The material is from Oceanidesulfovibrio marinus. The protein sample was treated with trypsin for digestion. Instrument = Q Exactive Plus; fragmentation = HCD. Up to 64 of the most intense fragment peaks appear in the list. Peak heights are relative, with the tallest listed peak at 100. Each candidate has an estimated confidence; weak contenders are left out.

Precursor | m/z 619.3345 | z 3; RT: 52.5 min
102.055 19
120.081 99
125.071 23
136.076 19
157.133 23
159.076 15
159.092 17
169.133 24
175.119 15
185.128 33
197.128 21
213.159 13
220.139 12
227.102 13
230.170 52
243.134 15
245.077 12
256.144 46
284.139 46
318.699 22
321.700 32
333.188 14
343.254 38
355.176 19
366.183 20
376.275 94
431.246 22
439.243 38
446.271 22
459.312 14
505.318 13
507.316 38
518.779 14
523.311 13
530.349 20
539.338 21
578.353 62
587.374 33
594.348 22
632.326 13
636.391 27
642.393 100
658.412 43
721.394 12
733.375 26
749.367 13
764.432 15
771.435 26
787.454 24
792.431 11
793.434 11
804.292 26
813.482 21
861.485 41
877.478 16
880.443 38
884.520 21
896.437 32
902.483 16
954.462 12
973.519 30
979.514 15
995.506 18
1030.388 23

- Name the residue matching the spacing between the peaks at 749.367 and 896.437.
  That is a gap of 147.070, so it matches phenylalanine (F) (residue mass 147.068).

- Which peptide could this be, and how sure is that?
  [TMT6plex]-VGM[Oxidation]DTFVPWAMK[TMT6plex]
How sure: 90%
Alternative assignments: [TMT6plex]-VGMDTFVPWAM[Oxidation]K[TMT6plex] (10%)
Localization is not certain.

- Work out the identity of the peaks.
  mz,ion
120.081,immonium F
159.092,immonium W
230.170,cleaved tag
355.176,int(PWA)
376.275,y1
431.246,y5++
507.316,y2
578.353,y3
749.367,b5
764.432,y4
861.485,y5
896.437,b6
995.506,b7

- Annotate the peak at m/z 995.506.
  The signal at m/z 995.506 corresponds to b7, namely the first 7 residues (VGMDTFV), charge 1+.

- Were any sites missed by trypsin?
  No missed sites.

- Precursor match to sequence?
  The theoretical value, m/z 619.3332, yields a relative error of +2.1 ppm.